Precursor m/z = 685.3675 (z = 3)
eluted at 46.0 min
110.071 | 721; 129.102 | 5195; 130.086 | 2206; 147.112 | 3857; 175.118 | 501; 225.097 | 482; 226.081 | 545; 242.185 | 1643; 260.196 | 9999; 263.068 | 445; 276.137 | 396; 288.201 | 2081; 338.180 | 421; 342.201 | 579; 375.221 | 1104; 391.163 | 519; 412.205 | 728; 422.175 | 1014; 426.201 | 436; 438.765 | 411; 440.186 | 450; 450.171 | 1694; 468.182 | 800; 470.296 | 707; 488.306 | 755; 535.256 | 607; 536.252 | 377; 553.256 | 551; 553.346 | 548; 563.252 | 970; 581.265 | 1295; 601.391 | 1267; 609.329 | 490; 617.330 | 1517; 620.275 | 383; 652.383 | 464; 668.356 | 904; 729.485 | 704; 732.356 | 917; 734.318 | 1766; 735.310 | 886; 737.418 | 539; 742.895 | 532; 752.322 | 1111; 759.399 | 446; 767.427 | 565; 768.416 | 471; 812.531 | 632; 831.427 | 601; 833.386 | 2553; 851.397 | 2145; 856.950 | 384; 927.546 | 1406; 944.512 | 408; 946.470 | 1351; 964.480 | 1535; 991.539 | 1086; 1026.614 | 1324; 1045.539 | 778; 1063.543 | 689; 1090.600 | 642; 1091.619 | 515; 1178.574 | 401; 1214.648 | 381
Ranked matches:
1. ENSHLGNVLVDM(ox)KLIDIK, probability 99%
Theoretical neutral mass: 2053.0878 Da
Matched intensity: 77%
From protein: Multivesicular body subunit 12B (MVB12B, Q9H7P6)
Location: 103-120
Taxon: Homo sapiens
Measured neutral mass: 2053.081 Da
Stretches of unproven order: E1-H4, G6-N7
Peak labels:
110.071 | 721 H immonium; 129.102 | 5195 y1-H2O; 130.086 | 2206 y1-NH3; 147.112 | 3857 y1; 175.118 | 501 unassigned; 225.097 | 482 int. SH; 226.081 | 545 b2-H2O; 242.185 | 1643 y2-H2O; 260.196 | 9999 y2; 263.068 | 445 int. DM(ox); 276.137 | 396 int. M(ox)K; 288.201 | 2081 unassigned; 338.180 | 421 int. SHL; 342.201 | 579 int. LID; 375.221 | 1104 y3; 391.163 | 519 int. DM(ox)K; 412.205 | 728 unassigned; 422.175 | 1014 unassigned; 426.201 | 436 b8++; 438.765 | 411 y7++; 440.186 | 450 a4; 450.171 | 1694 b4-H2O; 468.182 | 800 b4; 470.296 | 707 y4-H2O; 488.306 | 755 y4; 535.256 | 607 unassigned; 536.252 | 377 unassigned; 553.256 | 551 unassigned; 553.346 | 548 unassigned; 563.252 | 970 b5-H2O; 581.265 | 1295 b5; 601.391 | 1267 y5; 609.329 | 490 unassigned; 617.330 | 1517 unassigned; 620.275 | 383 b6-H2O; 652.383 | 464 unassigned; 668.356 | 904 unassigned; 729.485 | 704 y6; 732.356 | 917 unassigned; 734.318 | 1766 b7-H2O; 735.310 | 886 unassigned; 737.418 | 539 y13++; 742.895 | 532 unassigned; 752.322 | 1111 b7; 759.399 | 446 unassigned; 767.427 | 565 unassigned; 768.416 | 471 unassigned; 812.531 | 632 unassigned; 831.427 | 601 b15-H2O++; 833.386 | 2553 b8-H2O; 851.397 | 2145 b8; 856.950 | 384 unassigned; 927.546 | 1406 y8-CH4SO; 944.512 | 408 unassigned; 946.470 | 1351 b9-H2O; 964.480 | 1535 b9; 991.539 | 1086 y8; 1026.614 | 1324 y9-CH4SO; 1045.539 | 778 b10-H2O; 1063.543 | 689 b10; 1090.600 | 642 unassigned; 1091.619 | 515 unassigned; 1178.574 | 401 b11; 1214.648 | 381 unassigned

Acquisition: Species sampled: Homo sapiens. The protease used was trypsin. The peptide ions were fragmented by HCD.